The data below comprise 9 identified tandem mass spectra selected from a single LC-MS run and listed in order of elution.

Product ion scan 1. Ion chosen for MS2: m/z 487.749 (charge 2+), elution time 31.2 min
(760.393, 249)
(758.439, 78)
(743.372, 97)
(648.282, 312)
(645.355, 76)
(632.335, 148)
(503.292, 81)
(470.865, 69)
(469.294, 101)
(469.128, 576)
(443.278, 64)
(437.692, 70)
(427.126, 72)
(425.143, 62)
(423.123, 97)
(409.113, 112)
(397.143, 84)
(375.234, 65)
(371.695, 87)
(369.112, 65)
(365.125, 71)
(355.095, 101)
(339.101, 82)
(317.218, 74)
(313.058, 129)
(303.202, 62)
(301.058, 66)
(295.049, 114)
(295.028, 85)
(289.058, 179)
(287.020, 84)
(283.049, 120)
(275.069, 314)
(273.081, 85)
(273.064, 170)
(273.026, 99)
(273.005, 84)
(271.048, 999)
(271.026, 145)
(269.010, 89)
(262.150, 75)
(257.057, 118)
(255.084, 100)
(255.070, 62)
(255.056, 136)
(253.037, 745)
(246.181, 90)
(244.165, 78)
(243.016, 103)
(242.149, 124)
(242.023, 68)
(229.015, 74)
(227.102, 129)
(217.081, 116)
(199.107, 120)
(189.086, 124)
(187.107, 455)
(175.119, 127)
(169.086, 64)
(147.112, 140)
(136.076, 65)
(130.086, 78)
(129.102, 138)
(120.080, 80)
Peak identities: 175.119 is y1 +R, 262.150 is y2 +S, 375.234 is y3 +L, 503.292 is y4 +Q, 632.335 is y5 +E, 760.393 is y6 +Q, 743.372 is y6-NH3, 371.695 is y6-H2O 2+, 187.107 is a2
Peptide call: DVQEQLSR
Est. probability: 99%
Explained intensity: 15%; Protein's organism: Homo sapiens; Neutral mass: 973.483 Da; Residues the ladder does not order: D1-V2

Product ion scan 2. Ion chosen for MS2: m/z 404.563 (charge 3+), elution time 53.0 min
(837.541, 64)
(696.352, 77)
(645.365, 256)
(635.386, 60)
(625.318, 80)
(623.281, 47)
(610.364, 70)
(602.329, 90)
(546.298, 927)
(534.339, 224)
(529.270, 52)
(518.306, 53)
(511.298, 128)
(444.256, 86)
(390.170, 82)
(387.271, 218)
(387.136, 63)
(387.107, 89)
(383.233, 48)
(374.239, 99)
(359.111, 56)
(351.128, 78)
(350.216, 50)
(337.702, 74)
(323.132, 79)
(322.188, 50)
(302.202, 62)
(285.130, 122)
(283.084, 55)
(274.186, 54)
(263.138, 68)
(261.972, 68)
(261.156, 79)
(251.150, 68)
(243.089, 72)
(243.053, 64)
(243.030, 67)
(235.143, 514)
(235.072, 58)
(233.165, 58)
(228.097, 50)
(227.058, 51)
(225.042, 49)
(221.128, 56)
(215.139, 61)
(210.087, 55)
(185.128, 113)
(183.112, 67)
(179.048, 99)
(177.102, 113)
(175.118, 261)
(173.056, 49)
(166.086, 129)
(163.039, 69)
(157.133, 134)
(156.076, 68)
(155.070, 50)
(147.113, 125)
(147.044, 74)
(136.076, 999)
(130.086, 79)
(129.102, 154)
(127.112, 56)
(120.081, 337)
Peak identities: 147.113 is y1 +K, 261.156 is y2 +N, 374.239 is y3 +L, 511.298 is y4 +H, 610.364 is y5 +V, 129.102 is y1-H2O, 130.086 is y1-NH3, 183.112 is b2-CH4SO, 383.233 is precursor-CH4SO 3+
Peptide call: VM[+15.9949]ELLVHLNK
Est. probability: 90%
Explained intensity: 11%; Protein's organism: Homo sapiens; Neutral mass: 1210.667 Da; Residues the ladder does not order: V1-L5

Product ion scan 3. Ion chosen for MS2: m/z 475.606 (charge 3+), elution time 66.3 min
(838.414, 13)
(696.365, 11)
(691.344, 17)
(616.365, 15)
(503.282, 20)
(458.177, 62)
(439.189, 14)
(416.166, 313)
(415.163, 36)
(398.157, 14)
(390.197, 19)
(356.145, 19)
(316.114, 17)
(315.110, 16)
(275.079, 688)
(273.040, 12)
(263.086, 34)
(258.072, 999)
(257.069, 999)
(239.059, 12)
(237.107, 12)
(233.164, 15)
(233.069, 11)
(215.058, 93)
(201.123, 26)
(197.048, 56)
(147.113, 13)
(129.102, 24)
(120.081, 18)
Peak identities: 147.113 is y1 +K, 390.197 is y3 +NE, 503.282 is y4 +I, 616.365 is y5 +L, 696.365 is b6, 129.102 is y1-H2O, 201.123 is a2
Peptide call: DLKPQNLLINEK
Est. probability: 90%
Explained intensity: 4%; Protein's organism: Homo sapiens; Neutral mass: 1423.796 Da; Residues the ladder does not order: D1-N6, N10-E11

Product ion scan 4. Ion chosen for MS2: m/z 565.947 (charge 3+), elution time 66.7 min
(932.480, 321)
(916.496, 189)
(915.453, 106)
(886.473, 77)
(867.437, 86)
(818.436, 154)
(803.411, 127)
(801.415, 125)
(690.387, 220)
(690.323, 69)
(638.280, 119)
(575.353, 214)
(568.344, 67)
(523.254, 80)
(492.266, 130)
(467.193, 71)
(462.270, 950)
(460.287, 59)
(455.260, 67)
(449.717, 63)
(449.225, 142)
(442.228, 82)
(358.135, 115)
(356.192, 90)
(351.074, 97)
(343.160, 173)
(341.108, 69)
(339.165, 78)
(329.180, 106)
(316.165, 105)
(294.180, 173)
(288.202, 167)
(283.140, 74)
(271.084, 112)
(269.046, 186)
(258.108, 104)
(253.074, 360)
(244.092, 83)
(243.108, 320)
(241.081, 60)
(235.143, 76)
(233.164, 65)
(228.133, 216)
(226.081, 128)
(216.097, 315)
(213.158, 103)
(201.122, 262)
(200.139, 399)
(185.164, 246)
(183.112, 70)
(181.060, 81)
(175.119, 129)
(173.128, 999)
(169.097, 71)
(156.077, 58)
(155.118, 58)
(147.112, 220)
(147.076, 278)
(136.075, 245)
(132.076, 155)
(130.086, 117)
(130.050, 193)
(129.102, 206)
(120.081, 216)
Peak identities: 147.112 is y1 +K, 523.254 is y5, 638.280 is y6 +D, 213.158 is b2 +VI, 455.260 is b4 +NQ, 568.344 is b5 +I, 129.102 is y1-H2O, 130.086 is y1-NH3, 185.164 is a2
Peptide call: VINQILTEM[+15.9949]DGMSTK
Est. probability: 90%
Explained intensity: 11%; Protein's organism: Homo sapiens; Neutral mass: 1694.819 Da; Residues the ladder does not order: V1-I2, N3-Q4, L6-M9, G11-T14

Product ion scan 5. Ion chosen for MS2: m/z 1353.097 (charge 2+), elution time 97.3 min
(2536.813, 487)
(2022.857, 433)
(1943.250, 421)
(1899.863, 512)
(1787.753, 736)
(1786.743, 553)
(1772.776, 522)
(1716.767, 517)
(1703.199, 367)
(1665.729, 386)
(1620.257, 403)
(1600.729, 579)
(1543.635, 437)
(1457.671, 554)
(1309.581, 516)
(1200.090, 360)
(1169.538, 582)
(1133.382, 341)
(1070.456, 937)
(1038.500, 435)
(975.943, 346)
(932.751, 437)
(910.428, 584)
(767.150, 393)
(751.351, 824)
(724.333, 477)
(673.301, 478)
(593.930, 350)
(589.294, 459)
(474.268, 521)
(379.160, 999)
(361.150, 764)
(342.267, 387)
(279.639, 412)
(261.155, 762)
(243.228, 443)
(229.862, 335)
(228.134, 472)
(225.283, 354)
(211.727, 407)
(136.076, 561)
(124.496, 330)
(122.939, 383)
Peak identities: 261.155 is y2 +NK, 474.268 is y4 +NV, 589.294 is y5 +D, 910.428 is y8 +SAY, 1070.456 is y9 +C[+57.0215], 379.160 is b3 +YTN, 1169.538 is b11, 1309.581 is y12-CH4SO, 1899.863 is y18-CH4SO, 361.150 is b3-H2O, 724.333 is b6-H2O, 136.076 is immonium Y
Peptide call: YTNLSYIGEGAYGM[+15.9949]VC[+57.0215]SAYDNVNK
Est. probability: 90%
Explained intensity: 36%; Protein's organism: Homo sapiens; Neutral mass: 2704.179 Da; Residues the ladder does not order: Y1-N3, L4-A11, Y12-V15, S17-Y19, N21-V22, N23-K24

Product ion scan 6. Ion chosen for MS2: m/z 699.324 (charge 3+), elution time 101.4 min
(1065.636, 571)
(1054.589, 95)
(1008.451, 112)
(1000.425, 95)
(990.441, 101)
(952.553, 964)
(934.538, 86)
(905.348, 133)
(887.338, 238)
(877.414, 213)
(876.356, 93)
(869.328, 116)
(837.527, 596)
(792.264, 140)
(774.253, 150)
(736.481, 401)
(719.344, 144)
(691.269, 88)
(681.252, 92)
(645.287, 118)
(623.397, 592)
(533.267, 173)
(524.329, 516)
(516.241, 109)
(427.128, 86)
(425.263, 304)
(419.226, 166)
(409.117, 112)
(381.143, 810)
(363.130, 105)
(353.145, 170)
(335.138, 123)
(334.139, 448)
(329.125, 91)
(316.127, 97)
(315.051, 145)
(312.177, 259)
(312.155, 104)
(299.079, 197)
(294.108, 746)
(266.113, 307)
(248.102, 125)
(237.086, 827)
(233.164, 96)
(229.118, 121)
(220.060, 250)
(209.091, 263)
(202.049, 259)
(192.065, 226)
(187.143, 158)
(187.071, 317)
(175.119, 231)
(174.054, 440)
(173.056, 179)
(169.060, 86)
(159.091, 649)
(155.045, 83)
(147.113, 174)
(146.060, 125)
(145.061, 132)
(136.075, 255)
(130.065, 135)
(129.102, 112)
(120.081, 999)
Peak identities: 147.113 is y1 +K, 419.226 is y4 +GNT, 533.267 is y5 +N, 719.344 is y6 +W, 877.414 is y8 +GT, 1008.451 is y9 +M, 129.102 is y1-H2O, 516.241 is y5-NH3, 990.441 is y9-H2O, 120.081 is immonium F, 159.091 is immonium W
Peptide call: LGNGQFGEVWMGTWNGNTK
Est. probability: 90%
Explained intensity: 18%; Protein's organism: Homo sapiens; Neutral mass: 2094.950 Da; Residues the ladder does not order: L1-W10, G12-T13, G16-T18
Another precursor seems to contribute: EGFLDTLVVLHR [z=2] - 175.119 is y1, 187.071 is b2, 312.177 is y2, 334.139 is b3, 425.263 is y3, 524.329 is y4, 623.397 is y5, 736.481 is y6, 837.527 is y7, 952.553 is y8, 1065.636 is y9

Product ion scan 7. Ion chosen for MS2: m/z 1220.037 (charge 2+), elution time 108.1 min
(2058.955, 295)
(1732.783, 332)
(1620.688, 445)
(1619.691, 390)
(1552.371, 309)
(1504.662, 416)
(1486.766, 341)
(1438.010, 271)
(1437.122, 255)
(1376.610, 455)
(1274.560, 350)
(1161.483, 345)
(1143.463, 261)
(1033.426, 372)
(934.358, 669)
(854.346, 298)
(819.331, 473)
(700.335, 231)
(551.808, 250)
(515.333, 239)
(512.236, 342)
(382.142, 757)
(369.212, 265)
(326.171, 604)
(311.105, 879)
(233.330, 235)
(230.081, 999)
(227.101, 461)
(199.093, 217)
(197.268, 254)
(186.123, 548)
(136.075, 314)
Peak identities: 512.236 is y4, 819.331 is y6 +C[+57.0215]F, 934.358 is y7 +D, 1033.426 is y8 +V, 1161.483 is y9 +Q, 1274.560 is y10 +I, 1504.662 is y12 +ET, 1619.691 is y13 +D, 1732.783 is y14 +L, 311.105 is b2 +YM[+15.9949], 382.142 is b3 +A, 227.101 is internal PE, 326.171 is internal PEV, 136.075 is immonium Y, 1620.688 is y13 13C
Peptide call: YM[+15.9949]APEVLDETIQVDC[+57.0215]FDSYK
Est. probability: 99%
Explained intensity: 56%; Protein's organism: Homo sapiens; Neutral mass: 2438.059 Da; Residues the ladder does not order: Y1-M2, P4-V6, E9-T10, C15-F16, D17-K20

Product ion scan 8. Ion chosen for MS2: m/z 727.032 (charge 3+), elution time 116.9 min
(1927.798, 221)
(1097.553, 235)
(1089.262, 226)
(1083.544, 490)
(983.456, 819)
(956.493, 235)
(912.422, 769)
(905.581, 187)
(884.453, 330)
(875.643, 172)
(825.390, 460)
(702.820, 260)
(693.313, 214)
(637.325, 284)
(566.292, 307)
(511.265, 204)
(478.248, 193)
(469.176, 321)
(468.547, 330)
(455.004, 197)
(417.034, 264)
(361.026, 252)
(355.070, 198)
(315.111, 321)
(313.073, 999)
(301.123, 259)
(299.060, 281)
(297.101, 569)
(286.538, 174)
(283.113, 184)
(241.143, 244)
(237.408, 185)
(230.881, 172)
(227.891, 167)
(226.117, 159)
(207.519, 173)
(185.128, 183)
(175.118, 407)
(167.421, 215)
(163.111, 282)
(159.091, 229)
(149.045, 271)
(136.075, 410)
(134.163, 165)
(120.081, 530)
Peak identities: 175.118 is y1 +R, 566.292 is y4 +YVE, 637.325 is y5 +A, 825.390 is y7 +GM, 912.422 is y8 +S, 983.456 is y9 +A, 884.453 is b8, 1083.544 is b10 +AQ, 136.075 is immonium Y
Peptide call: LPQLVDM[+15.9949]AAQIASGMAYVER
Est. probability: 90%
Explained intensity: 31%; Protein's organism: Homo sapiens; Neutral mass: 2178.074 Da; Residues the ladder does not order: L1-A8, A9-Q10, G14-M15, Y17-E19

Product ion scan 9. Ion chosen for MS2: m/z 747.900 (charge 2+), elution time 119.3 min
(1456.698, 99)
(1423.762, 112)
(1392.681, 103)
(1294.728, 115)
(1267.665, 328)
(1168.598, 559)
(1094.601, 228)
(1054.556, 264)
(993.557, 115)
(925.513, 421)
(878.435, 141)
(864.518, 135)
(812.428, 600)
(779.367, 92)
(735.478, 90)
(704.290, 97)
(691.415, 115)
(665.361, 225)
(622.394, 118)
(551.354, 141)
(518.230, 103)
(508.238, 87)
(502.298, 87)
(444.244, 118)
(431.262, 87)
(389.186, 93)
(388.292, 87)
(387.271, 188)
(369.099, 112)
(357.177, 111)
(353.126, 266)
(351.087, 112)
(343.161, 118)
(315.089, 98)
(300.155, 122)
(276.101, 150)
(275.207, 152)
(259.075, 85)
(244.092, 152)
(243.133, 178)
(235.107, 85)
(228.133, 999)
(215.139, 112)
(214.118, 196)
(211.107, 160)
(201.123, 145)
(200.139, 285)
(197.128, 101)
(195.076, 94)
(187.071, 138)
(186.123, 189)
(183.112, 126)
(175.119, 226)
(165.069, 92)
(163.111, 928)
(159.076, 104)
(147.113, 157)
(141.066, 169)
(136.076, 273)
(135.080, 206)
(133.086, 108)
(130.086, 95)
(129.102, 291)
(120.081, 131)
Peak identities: 175.119 is y1 +R, 387.271 is y3 +LV, 502.298 is y4 +D, 665.361 is y5 +Y, 812.428 is y6 +F, 925.513 is y7 +I, 1054.556 is y8 +E, 1168.598 is y9 +N, 1267.665 is y10 +V, 228.133 is b2 +IN, 211.107 is b2-NH3, 200.139 is a2, 343.161 is internal VNE, 357.177 is internal NEI, 120.081 is immonium F, 136.076 is immonium Y
Peptide call: INVNEIFYDLVR
Est. probability: 99%
Explained intensity: 41%; Neutral mass: 1493.785 Da; Residues the ladder does not order: I1-N2, L10-V11
Another precursor seems to contribute: ADLEM[+15.9949]QIESLTEELAYLKK [z=3] - 147.113 is y1, 187.071 is b2, 275.207 is y2, 300.155 is b3, 388.292 is y3, 551.354 is y4, 622.394 is y5, 704.290 is b6, 735.478 is y6, 864.518 is y7, 993.557 is y8, 1094.601 is y9, 1294.728 is y11, 1423.762 is y12

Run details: This sample is of Homo sapiens origin. Cell lysates (1 mg protein) enriched on multiplexed kinase inhibitor beads (MIB), eluted, reduced, alkylated, trypsin digested, desalted; nanoLC C18 120-min gradient, Orbitrap data-dependent HCD MS/MS. Sample conditions: strain: hTERT ipn02.3 2lambda Schwann cell line; material: cultured Schwann cells; genotype: NF2 knockout; clone: NF2 knockout clone 3; medium: DMEM with 10% fetal bovine serum; extract: multiplexed kinase inhibitor bead (MIB) enrichment. enzyme=trypsin. The fragmentation method was HCD, and the measurements were made on Q Exactive HF.